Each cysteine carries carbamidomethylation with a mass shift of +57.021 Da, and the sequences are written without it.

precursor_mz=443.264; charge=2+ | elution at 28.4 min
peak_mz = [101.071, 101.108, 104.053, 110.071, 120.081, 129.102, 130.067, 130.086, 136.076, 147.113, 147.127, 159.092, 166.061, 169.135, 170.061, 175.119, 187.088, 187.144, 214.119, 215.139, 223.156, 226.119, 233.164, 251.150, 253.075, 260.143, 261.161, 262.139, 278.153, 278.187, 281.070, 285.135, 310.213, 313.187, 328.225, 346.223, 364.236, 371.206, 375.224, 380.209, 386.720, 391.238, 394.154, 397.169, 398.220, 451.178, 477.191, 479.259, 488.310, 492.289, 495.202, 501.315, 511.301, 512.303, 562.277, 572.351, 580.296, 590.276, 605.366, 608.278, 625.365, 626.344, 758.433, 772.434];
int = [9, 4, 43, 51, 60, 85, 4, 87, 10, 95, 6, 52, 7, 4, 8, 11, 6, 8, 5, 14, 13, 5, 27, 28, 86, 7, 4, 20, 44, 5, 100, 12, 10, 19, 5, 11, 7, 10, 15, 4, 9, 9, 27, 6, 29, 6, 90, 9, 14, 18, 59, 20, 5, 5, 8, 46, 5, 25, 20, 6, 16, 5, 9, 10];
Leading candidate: LFHLIDK, 98%
PTMs: none
Molecular formula: C43H68N10O10
Matched intensity: 39%
Cleavages seen: 6 of 6
Stretches of unproven order: none
Interpreted peaks: 147.113 y1, 130.086 y1-NH3, 129.102 y1-H2O, 120.081 imm. F, 110.071 imm. H, 398.220 b3, 233.164 a2, 262.139 y2, 313.187 y5++, 625.365 y5, 375.224 y3, 488.310 y4, 772.434 y6, 386.720 y6++, 479.259 internal HLID, 364.236 internal HLI, 511.301 b4, 101.108 imm. K, 380.209 b3-H2O, 261.161 b2

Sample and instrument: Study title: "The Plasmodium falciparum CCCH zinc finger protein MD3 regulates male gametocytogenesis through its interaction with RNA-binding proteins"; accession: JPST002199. Sample conditions: organism: Plasmodium falciparum. Enzyme: trypsin. Acquired with HCD fragmentation.